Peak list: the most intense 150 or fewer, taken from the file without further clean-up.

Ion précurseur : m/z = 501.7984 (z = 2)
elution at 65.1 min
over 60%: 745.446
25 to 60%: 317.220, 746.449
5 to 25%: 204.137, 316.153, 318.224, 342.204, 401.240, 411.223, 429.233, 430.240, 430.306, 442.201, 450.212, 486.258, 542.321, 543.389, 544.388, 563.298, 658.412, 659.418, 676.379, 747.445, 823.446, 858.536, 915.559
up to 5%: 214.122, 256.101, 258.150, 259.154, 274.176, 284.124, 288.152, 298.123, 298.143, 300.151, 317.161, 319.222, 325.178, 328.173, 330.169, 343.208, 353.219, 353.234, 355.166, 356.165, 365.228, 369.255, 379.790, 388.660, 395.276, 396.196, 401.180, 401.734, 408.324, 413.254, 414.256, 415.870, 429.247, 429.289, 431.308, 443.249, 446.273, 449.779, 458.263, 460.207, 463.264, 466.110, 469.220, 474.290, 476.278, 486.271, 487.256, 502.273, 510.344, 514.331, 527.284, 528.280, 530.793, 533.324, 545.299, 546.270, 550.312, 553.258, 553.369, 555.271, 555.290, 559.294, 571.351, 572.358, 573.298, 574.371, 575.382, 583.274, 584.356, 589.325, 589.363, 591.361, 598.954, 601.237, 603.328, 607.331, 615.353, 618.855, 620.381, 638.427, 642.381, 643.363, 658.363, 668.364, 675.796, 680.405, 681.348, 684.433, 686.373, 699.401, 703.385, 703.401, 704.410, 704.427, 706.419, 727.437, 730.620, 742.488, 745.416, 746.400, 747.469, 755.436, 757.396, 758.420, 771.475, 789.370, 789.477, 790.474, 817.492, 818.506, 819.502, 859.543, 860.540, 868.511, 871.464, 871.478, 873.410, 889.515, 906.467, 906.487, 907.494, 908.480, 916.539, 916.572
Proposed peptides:
#1 SGLSDIILGK 0.99
Formula: C44H79N11O15 | Error: +6.5 ppm | Bonds covered: 8 of 9 | Protein: Epidermal growth factor receptor substrate 15-like 1 (EPS15L1, Q9UBC2) | Species: Homo sapiens | Stretches of unproven order: G9-K10
Peak labels:
  745.446 y7
  746.449 y7 13C
  317.220 y3
  658.412 y6
  430.306 y4
  543.389 y5
  316.153 internal LSD
  659.418 y6 13C
  342.204 internal DII
  858.536 y8
  318.224 y3 13C
  204.137 y2
  915.559 y9
  544.388 y5 13C
  442.201 b5-H2O
  460.207 b5
  545.299 a6
  668.364 b7-H2O
  860.540 y8 13C2
  859.543 y8 13C
  343.208 internal DII 13C
  258.150 b3
  298.143 internal LSD-H2O
  431.308 y4 13C
  573.298 b6
  686.373 b7
  727.437 y7-H2O
  555.290 b6-H2O

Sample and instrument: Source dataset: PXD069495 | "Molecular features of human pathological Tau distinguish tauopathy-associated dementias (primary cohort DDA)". The origin of the sample is Homo sapiens. Sample conditions: material: cerebral cortex; clinical group: Alzheimer disease; extract: sarkosyl-insoluble fraction. Proteolysis: trypsin. Acquisition was done on timsTOF Pro.